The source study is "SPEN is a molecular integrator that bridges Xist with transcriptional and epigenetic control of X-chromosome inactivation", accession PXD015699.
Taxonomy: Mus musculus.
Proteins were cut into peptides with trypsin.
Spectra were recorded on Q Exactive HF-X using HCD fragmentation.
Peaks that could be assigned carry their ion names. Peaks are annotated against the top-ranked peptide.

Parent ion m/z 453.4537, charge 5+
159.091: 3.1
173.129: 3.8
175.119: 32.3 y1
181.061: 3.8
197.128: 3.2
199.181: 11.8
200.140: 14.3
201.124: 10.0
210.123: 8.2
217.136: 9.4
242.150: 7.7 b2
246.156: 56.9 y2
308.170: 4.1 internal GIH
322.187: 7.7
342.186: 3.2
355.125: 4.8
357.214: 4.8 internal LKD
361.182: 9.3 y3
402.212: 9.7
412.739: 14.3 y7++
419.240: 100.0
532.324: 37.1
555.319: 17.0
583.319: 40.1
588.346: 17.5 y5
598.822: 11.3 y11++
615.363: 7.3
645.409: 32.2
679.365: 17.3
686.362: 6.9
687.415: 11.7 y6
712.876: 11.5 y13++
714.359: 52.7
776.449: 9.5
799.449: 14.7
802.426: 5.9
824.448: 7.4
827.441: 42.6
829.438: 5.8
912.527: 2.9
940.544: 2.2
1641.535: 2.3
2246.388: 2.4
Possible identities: {"LQNEILKDLSDGIHVVKDAR": 0.90}
Modifications: none; Molecular formula: C98H167N29O32; Theoretical neutral mass: 2262.2332 Da; Mass error: -0.5 ppm; Intensity explained: 27%; Cleavages seen: 9 of 19; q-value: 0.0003; Source protein: Cytoskeleton-associated protein 4 (Ckap4, Q8BMK4); Protein positions: 186-205; Precursor neutral mass: 2262.232 Da; Order not fixed by the main ion series: L1-Q2, N3-K7, D8-L9, S10-I13, V16-K17